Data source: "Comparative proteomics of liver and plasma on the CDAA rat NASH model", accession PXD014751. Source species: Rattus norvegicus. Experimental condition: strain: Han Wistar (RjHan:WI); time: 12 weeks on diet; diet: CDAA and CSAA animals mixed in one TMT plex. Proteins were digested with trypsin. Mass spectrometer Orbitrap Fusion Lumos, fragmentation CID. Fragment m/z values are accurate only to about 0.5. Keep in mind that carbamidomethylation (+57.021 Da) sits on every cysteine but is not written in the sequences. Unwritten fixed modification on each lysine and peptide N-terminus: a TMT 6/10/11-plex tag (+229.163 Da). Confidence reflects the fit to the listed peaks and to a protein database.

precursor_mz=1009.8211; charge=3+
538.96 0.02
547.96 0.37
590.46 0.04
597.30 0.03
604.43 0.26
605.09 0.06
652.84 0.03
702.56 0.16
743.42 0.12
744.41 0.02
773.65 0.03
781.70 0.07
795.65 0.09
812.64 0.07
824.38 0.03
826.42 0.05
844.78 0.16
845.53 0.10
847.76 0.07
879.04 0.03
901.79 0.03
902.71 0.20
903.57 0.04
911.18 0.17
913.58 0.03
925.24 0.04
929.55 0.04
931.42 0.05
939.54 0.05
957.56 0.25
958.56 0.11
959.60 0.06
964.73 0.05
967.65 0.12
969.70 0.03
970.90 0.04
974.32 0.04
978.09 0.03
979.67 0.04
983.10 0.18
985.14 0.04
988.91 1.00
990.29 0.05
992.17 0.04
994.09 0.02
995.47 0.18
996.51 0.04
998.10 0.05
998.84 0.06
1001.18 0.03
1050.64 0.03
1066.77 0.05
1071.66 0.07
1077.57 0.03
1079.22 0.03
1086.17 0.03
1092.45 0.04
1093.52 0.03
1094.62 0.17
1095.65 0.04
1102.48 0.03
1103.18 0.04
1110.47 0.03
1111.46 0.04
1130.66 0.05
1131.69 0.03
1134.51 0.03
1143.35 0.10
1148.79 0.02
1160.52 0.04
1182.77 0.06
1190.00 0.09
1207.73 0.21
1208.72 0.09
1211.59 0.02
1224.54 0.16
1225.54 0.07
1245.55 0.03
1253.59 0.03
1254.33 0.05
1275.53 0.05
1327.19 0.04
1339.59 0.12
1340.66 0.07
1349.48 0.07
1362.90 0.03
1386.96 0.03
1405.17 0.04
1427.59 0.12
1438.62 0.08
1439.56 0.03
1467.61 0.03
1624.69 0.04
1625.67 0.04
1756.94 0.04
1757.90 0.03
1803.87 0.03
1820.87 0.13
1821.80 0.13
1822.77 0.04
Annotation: y_7 (824.38); y_9 (995.47); y_10 (1110.47); y_11 (1224.54); y_12 (1339.59); y_13 (1438.62); y_14 (1624.69); y_16 (1820.87); y_16++ (911.18); y_17++ (967.65); y_20++ (1143.35); b_5 (743.42); b_7 (957.56); b_8 (1094.62); b_8++ (547.96); b_9 (1207.73); b_9++ (604.43); b_11++ (702.56); b_12++ (795.65); b_14++ (902.71); b_19++ (1182.77); b_22++ (1327.19); b_23++ (1362.90); b_24++ (1427.59); b_5 isotope (744.41); b_7 isotope (958.56); y_9 isotope (996.51); b_8 isotope (1095.65); b_9 isotope (1208.72); y_11 isotope (1225.54); y_12 isotope (1340.66); y_13 isotope (1439.56); y_14 isotope (1625.67); y_16 isotope (1821.80)
Match: TPLSDTLHLPVWVDNDGNCAAM(ox)AER
P(correct): 99%
Formula: C126[13C]4H204N35[15N]O43S2 | Matched intensity: 50% | Backbone bonds with an ion: 15 of 24 | Source protein: Bifunctional UDP-N-acetylglucosamine 2-epimerase/N-acetylmannosamine kinase (Gne, O35826) | Taxon: Rattus norvegicus | Residues whose order the peaks leave open: T1-D5, T6-L7, P10-V11, G17-N18, A20-M22